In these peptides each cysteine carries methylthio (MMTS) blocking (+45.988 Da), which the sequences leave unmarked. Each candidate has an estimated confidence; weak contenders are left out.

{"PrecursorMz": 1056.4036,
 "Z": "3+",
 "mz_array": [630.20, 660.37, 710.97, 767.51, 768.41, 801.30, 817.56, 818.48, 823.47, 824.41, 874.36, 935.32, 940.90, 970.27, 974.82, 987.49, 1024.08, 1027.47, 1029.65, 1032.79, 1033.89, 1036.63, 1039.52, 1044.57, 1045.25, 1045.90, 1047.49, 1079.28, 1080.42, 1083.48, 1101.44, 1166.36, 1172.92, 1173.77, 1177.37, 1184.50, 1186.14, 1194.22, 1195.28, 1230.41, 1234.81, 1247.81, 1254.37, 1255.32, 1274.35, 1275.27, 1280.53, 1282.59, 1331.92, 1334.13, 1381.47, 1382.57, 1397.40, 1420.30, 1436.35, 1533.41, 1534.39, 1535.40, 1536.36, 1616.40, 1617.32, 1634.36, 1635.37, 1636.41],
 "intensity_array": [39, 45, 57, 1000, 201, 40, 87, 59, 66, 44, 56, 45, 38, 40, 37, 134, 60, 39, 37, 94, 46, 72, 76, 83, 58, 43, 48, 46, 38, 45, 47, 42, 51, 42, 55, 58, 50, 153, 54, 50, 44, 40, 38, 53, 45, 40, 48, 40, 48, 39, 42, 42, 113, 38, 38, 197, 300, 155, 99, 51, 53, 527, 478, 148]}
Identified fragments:
660.37 y6
1101.44 y9
1230.41 y10
1436.35 y12
1533.41 y13
874.36 y15 2+
987.49 y17 2+
1044.57 y18 2+
630.20 b7
801.30 b9
1079.28 b11
1194.22 b12
1420.30 b14
1634.36 b16
817.56 b16 2+
1172.92 b22 2+
1254.37 b23 2+
1397.40 b26 2+
1080.42 b11 M+1
1195.28 b12 M+1
1635.37 b16 M+1
Putative peptide: IGDTDGAGNCEDPEDVPGCEDYYGDLDLK (confidence 90%)
PTMs: only the fixed ones | Formula: C129H191N31O54S4 | Calculated monoisotopic mass: 3166.2035 Da | Error: -4.6 ppm | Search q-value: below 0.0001 | Protein: Chitin-binding type-2 domain-containing protein (BEMITA_LOCUS8947, A0A9P0AEP4) | Position in protein: 206-234 | Precursor neutral mass: 3166.189 Da | Residues the ladder does not order: I1-A7, G8-N9, C10-E11, P13-E14, D15-V16, G18-C19, D21-Y22, G24-L26, D27-K29

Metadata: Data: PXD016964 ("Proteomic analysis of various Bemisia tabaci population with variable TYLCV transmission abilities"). Biological source: Bemisia tabaci. Sample details: material: whole adult insects; medium: cotton seedlings. Proteins were subjected to digestion with trypsin. Acquired on LTQ Orbitrap Velos. Fragment masses are of low resolution, good to about 0.5 m/z.